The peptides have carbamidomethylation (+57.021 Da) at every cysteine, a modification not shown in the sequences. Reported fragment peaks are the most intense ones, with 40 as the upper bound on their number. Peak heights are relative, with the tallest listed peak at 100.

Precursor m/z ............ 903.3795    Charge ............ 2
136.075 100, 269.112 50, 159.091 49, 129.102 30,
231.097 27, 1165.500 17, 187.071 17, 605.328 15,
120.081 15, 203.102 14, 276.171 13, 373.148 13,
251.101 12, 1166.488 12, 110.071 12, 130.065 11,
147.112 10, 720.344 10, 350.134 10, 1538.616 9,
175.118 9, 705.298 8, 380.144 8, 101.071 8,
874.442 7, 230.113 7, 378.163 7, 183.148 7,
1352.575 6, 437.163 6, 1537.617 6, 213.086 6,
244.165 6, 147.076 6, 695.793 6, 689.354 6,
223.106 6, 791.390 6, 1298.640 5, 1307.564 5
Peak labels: [(269.112, "y2"), (231.097, "b2"), (378.163, "b3"), (605.328, "b5"), (720.344, "b6"), (1165.500, "b10"), (1537.617, "b13"), (251.101, "y2-H2O"), (380.144, "y3-H2O"), (437.163, "y4-H2O"), (213.086, "b2-H2O"), (695.793, "b12-H2O^2"), (203.102, "a2"), (187.071, "GE internal"), (276.171, "FK internal"), (350.134, "GEY internal"), (373.148, "WGE internal"), (101.071, "imm. Q"), (120.081, "imm. F"), (136.075, "imm. Y"), (159.091, "imm. W"), (1538.616, "b13 iso1")]
Potential peptides:
1. TEFKVDSDDQWGEYS	strong, 90%
Error: +0.9 ppm; Bond coverage: 6 of 14; Source protein: Basigin (BSG, P35613); Position in protein: 188-202; Protein's organism: Homo sapiens; Observed mass: 1804.744 Da; Peptide ends: one end was not made by the enzyme; Residues the ladder does not order: T1-E2, K4-V5, S7-Q10, W11-E13, Y14-S15

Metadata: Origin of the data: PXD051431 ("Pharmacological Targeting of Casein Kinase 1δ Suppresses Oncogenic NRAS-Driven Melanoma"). The sample is from Homo sapiens. The study asks how oncogenic NRAS Q61 mutants are stabilised in melanoma and identifies CK1δ and the deubiquitinase USP46 as regulators. Tandem affinity purification coupled to mass spectrometry was used to find interactors of FLAG-S-tagged NRAS Q61R and USP46, compared with an empty vector control, in melanoma cells. Conditions of this sample: material: cells; treatment: bait: FLAG-S-USP46; extract: tandem affinity purification (anti-FLAG then S-protein). Proteolysis: trypsin. Measured on Q Exactive (HCD).